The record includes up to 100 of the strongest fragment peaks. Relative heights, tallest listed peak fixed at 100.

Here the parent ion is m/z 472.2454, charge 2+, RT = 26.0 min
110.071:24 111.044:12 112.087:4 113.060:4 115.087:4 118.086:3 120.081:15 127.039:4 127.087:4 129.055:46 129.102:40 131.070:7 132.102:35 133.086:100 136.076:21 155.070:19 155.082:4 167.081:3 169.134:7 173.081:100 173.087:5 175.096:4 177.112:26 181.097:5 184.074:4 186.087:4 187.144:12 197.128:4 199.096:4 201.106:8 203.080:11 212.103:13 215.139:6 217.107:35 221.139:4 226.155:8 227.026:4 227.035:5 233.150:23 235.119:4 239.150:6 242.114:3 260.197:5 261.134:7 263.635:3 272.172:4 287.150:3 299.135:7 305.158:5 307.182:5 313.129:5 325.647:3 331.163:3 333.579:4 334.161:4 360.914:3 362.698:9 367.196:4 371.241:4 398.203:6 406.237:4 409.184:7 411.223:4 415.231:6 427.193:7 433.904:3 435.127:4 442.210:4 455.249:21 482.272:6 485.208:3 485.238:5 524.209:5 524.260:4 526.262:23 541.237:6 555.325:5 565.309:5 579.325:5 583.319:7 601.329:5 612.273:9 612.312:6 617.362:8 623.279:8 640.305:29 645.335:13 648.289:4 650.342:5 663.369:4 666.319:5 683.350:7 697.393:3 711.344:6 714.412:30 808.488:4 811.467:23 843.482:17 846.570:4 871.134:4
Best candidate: VPNSQNATI
Match probability: 90%
Other contenders: -
Modifications: none; Molecular formula: C39H66N12O15; Monoisotopic mass: 942.4771 Da; Mass error: -0.9 ppm; Explained intensity: 15%; Cleavages seen: 6 of 8; Protein: Tandem C2 domains nuclear protein (TC2N, Q8N9U0); Organism: Homo sapiens; Order not fixed by the main ion series: V1-P2, N3-S4
Assignments: 132.102 = y1+, 169.134 = a2+, 197.128 = b2+, 215.139 = y2-H2O+, 233.150 = y2+, 398.203 = b4+, 526.262 = b5+, 612.312 = a6+, 623.279 = b6-NH3+, 640.305 = b6+, 683.350 = a7+, 711.344 = b7+

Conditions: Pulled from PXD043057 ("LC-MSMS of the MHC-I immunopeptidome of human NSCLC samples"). The origin of the sample is Homo sapiens. Sample conditions: material: lung tumor tissue; clinical group: non-small cell lung carcinoma; extract: MHC class I immunoprecipitation (W6/32), eluted peptides. The analysis was done without digesting the sample with a protease. Spectra were acquired on orbitrap.